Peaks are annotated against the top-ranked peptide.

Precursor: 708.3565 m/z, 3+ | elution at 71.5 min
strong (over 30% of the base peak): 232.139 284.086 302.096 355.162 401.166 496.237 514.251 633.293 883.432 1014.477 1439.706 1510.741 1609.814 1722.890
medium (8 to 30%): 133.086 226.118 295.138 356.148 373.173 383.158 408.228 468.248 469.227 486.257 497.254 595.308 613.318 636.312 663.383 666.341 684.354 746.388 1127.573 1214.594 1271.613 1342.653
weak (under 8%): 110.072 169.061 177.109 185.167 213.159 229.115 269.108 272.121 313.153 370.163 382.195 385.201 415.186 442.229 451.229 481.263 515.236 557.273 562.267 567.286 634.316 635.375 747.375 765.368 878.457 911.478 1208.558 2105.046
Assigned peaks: y2 +GR = 232.139; y6 = 633.293; y7 +L = 746.388; y8 +H = 883.432; y8++ = 442.229; y9 +M = 1014.477; y10 +I = 1127.573; y11 +S = 1214.594; y12 +G = 1271.613; y12++ = 636.312; y13 +A = 1342.653; y14 +P = 1439.706; y15 +A = 1510.741; y16 +V = 1609.814; y17 +I = 1722.890; y18++ +V = 911.478; b3 +EGD = 302.096; b4 +V = 401.166; b5 +I = 514.251; b6 +V = 613.318; b7 +A = 684.354; b2-H2O = 169.061; b3-H2O = 284.086; b4-H2O = 383.158; b5-H2O = 496.237; b6-H2O = 595.308; b7-H2O = 666.341; a4 = 373.173; a5 = 486.257; int VI = 213.159; int PAG = 226.118; int MH = 269.108; int GDV = 272.121; int PAGS = 313.153; int PAGSIM = 557.273; Imm-H = 110.072
Top candidate: EGDVIVAPAGSIMHLANTDGR, confident
Molecular formula: C89H147N27O31S | Calculated mass: 2122.0477 Da | Share of listed intensity explained: 78% | Backbone bonds with an ion: 14 of 20 | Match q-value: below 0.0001

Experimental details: Digest: trypsin. The data come from TripleTOF 5600.